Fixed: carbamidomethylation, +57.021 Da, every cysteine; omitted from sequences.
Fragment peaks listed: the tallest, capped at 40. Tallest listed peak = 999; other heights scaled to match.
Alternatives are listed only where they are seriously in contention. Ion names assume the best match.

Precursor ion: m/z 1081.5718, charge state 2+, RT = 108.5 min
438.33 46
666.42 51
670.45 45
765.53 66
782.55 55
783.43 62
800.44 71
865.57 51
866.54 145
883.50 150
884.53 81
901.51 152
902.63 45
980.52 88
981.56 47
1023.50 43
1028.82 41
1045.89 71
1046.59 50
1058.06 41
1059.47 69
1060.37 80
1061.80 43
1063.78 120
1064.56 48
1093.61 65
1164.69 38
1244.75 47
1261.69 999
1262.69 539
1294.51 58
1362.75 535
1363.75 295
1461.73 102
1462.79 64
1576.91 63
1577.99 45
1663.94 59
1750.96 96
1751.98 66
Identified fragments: none
Peptide call: no reliable match
Measured neutral mass: 2161.129 Da

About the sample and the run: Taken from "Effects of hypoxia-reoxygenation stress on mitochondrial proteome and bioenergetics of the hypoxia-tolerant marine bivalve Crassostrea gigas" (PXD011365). Sample: Magallana gigas. The sample: material: gill mitochondria; extract: phosphoprotein-enriched mitochondrial proteins. Proteolytic enzyme: trypsin. Which fragmentation method? CID. Fragment masses are of low resolution, good to about 0.5 m/z.